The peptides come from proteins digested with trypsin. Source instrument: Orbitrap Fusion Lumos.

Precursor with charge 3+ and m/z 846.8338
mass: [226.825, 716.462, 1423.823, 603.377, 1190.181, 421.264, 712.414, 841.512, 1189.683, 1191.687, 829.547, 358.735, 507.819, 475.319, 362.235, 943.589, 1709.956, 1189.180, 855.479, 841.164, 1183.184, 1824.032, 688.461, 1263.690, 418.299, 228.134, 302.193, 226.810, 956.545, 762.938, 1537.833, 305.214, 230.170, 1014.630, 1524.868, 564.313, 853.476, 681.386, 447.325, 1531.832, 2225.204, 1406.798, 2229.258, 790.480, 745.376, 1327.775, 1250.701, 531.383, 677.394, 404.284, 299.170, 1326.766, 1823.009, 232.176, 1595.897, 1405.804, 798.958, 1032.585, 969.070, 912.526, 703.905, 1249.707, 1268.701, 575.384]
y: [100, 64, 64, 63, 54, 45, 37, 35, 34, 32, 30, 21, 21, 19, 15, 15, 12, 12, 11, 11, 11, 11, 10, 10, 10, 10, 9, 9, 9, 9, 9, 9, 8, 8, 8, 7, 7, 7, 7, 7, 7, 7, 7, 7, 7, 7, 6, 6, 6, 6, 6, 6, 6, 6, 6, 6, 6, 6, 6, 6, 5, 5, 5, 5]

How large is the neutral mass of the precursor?
2537.480 Da, the result of (m/z minus 1.00728) times 3.

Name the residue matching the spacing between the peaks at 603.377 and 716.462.
With a residue mass of 113.084, leucine or isoleucine (L/I) matches the gap of 113.085.

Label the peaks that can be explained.
841.512 (y4+), 421.264 (y4++), 956.545 (y5+ +D), 1326.766 (y9+), 1423.823 (y10+ +P), 712.414 (y10++), 1524.868 (y11+ +T), 762.938 (y11++), 1595.897 (y12+ +A), 1709.956 (y13+ +N), 855.479 (y13++), 1032.585 (y16++ +QII), 362.235 (b1+ +[TMTpro]-G), 475.319 (b2+ +I), 603.377 (b3+ +Q), 716.462 (b4+ +I), 829.547 (b5+ +I), 943.589 (b6+ +N), 1014.630 (b7+ +A), 1405.804 (y10-H2O+), 1406.798 (y10-NH3+), 703.905 (y10-NH3++), 447.325 (a2+), 575.384 (a3+), 841.164 (prec-NH3+++), 228.134 (int. IN), 299.170 (int. INA), 305.214 (tag ion), 1327.775 (y9+ isotope)

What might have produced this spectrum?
{"[TMTpro]-GIQIINATPGSLLDAYK[TMTpro]R": "near certain, 99%"}